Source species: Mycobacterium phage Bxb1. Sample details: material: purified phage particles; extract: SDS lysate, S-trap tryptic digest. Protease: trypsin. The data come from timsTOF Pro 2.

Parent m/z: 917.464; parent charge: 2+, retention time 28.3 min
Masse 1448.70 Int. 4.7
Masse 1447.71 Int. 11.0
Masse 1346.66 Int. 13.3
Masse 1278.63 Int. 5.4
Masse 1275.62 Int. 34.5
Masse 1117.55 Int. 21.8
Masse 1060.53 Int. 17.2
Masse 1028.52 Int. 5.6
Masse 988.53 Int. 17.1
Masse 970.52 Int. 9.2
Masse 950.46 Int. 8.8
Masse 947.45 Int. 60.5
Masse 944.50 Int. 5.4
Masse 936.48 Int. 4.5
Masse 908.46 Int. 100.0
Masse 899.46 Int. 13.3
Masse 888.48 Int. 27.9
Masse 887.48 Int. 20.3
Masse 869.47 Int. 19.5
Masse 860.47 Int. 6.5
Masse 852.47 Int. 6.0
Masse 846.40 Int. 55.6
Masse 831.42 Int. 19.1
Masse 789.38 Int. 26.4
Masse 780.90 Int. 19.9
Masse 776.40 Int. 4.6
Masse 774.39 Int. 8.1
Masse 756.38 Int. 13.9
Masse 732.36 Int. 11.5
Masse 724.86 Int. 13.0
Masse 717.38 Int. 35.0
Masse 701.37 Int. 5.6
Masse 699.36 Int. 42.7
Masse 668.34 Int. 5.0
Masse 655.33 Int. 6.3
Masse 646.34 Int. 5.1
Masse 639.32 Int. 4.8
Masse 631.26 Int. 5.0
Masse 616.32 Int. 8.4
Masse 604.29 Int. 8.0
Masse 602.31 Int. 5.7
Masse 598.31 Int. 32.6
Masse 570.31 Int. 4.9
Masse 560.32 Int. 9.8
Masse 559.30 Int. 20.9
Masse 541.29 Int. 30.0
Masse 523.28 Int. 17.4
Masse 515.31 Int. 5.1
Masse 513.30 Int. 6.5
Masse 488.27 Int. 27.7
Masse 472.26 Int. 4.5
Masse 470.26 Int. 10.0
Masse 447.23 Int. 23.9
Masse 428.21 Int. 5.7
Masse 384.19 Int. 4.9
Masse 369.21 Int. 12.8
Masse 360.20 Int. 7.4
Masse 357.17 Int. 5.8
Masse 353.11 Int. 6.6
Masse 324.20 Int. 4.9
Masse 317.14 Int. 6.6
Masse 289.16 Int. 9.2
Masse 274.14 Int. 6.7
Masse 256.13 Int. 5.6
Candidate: ATTITAGTGLTGGGDLSANR
How sure: 99%
Mods: none; Calculated mass: 1832.9228 Da; Explained intensity: 77%; Cleavages seen: 16 of 19; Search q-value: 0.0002; Organism: Mycobacterium phage; Observed mass: 1832.913 Da
Annotated peaks: b3-H2O at 256.13 | b3 at 274.14 | y2 at 289.16 | y3 at 360.20 | b4-H2O at 369.21 | y4 at 447.23 | b5-H2O at 470.26 | b5 at 488.27 | b6-H2O at 541.29 | b6 at 559.30 | y5 at 560.32 | b7-H2O at 598.31 | b7 at 616.32 | b8-H2O at 699.36 | b8 at 717.38 | y7 at 732.36 | b9-H2O at 756.38 | b9 at 774.39 | y17(2+) at 780.90 | y8 at 789.38 | y18(2+) at 831.42 | y9 at 846.40 | b10-H2O at 869.47 | b10 at 887.48 | parent-H2O(2+) at 908.46 | y10 at 947.45 | b11-H2O at 970.52 | b11 at 988.53 | y11 at 1060.53 | y12 at 1117.55 | y14 at 1275.62 | y15 at 1346.66 | y16 at 1447.71